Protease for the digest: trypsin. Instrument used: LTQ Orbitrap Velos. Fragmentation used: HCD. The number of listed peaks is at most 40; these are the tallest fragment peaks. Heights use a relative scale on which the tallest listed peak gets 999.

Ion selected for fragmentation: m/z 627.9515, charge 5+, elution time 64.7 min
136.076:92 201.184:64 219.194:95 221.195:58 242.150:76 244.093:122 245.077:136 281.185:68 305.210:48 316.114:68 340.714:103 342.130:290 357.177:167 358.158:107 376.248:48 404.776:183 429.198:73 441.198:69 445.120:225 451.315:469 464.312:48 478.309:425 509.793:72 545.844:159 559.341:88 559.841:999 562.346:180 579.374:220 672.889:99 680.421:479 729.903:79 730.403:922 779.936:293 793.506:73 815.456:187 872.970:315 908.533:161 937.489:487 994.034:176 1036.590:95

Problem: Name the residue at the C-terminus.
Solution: That is lysine (K).

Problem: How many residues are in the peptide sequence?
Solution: 19 amino acid residues.

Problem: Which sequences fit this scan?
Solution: [iTRAQ8plex]-AK[iTRAQ8plex]FYPEDVADELIQDITQK[iTRAQ8plex]
Conf.: 0.99
Lower-ranked matches: -

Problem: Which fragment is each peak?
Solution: Imm-Y (136.076), internal IQ (242.150), internal QD (244.093), internal ED (245.077), intact tag (305.210), internal ADE (316.114), y3++ (340.714), internal PED (342.130), internal IQD (357.177), internal DEL (358.158), b1+ (376.248), b2++ (404.776), internal ADEL (429.198), internal PEDV (441.198), y1+ (451.315), b3++ (478.309), y6-H2O++ (509.793), b4++ (559.841), y2-NH3+ (562.346), y2+ (579.374), b6++ (672.889), y3+ (680.421), b7++ (730.403), b8++ (779.936), y4+ (793.506), b9++ (815.456), b10++ (872.970), y5+ (908.533), b11++ (937.489), b12++ (994.034), y6+ (1036.590)

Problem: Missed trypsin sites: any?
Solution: Yes, 1; the enzyme did not cut after K2.